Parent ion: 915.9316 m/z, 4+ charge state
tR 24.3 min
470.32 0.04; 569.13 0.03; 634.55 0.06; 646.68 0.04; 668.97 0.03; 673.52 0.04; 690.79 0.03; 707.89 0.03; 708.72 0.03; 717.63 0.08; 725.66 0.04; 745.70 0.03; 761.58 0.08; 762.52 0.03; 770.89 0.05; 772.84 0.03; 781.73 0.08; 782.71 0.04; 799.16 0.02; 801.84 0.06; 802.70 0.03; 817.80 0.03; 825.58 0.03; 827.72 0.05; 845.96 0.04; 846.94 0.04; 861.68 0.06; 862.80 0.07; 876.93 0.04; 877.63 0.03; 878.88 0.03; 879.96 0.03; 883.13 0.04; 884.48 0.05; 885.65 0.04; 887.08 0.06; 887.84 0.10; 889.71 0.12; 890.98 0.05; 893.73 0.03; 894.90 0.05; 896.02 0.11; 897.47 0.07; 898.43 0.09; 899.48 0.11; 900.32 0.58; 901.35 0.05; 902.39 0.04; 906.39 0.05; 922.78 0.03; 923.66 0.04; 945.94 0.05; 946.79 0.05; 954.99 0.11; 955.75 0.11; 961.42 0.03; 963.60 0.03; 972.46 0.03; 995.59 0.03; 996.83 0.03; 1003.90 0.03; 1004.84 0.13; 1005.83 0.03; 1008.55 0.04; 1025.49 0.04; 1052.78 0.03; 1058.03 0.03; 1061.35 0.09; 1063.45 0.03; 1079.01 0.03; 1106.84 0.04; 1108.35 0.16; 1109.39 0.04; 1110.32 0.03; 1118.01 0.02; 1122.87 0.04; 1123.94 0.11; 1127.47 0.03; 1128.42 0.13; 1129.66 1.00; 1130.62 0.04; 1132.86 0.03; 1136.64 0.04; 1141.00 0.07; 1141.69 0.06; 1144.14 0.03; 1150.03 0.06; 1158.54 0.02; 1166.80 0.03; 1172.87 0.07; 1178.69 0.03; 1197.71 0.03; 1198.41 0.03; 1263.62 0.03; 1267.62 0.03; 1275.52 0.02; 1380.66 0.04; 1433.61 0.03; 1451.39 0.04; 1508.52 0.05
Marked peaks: -
Proposed peptide: unidentified

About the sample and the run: Sample species: Homo sapiens. Experimental condition: strain: HEK293T; material: Flag-immunopurified G6PD from cells; genotype: G6PD site-specific acetyl-lysine K408; extract: in-gel trypsin digest of G6PD band. Proteins were proteolysed with trypsin. The instrument in this experiment was LTQ Orbitrap; ions were fragmented by CID. Expect fragment mass errors of up to 0.5 m/z.